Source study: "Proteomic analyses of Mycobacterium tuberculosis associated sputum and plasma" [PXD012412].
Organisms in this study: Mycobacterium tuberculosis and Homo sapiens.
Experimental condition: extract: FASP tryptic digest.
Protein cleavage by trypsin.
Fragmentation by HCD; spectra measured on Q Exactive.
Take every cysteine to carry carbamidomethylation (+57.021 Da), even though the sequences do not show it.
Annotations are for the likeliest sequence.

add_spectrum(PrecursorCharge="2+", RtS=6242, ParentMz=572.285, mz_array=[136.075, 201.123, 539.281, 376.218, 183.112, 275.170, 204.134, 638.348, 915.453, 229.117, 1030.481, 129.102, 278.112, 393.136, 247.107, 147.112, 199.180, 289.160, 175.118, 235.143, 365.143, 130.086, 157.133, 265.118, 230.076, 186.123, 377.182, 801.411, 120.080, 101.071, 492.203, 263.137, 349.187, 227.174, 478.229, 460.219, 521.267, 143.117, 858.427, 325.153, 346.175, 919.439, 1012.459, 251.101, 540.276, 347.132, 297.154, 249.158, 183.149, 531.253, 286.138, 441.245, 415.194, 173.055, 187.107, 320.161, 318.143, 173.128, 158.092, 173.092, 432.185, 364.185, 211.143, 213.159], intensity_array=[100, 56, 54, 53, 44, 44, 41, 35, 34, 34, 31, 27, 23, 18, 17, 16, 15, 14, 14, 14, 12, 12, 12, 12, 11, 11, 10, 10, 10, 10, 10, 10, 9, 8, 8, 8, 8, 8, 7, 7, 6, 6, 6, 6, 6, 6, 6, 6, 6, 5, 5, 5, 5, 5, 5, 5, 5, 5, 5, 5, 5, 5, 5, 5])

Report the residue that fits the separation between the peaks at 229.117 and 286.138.
The spacing of 57.021 matches glycine (G), whose residue mass is 57.021.

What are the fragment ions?
129.102 = y1-H2O | 130.086 = y1-NH3 | 136.075 = Y immonium | 147.112 = y1 | 173.055 = int DG | 173.092 = int TA | 186.123 = y2-H2O | 187.107 = y2-NH3 | 201.123 = a2 | 204.134 = y2 | 229.117 = b2 | 230.076 = int DGG | 235.143 = int YV-CO | 247.107 = int YT-H2O | 263.137 = int YV | 265.118 = int YT | 275.170 = y3 | 278.112 = int GGY | 286.138 = b3 | 320.161 = int GYV | 325.153 = b4-H2O | 346.175 = int VYT-H2O | 364.185 = int VYT | 376.218 = y4 | 377.182 = int GGYV | 393.136 = int DGGY | 521.267 = y5-H2O | 539.281 = y5 | 638.348 = y6 | 801.411 = y7 | 858.427 = y8 | 915.453 = y9 | 1012.459 = y10-H2O | 1030.481 = y10

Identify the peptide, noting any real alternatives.
LDGGYVYTAGK
Conf.: 0.99

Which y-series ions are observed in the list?
y1, y2, y3, y4, y5, y6, y7, y8, y9 and y10.

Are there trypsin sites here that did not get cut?
There are none.

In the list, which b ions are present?
b2 and b3.

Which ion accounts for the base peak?
m/z 136.075 is identified as Y immonium, representing the immonium ion of tyrosine.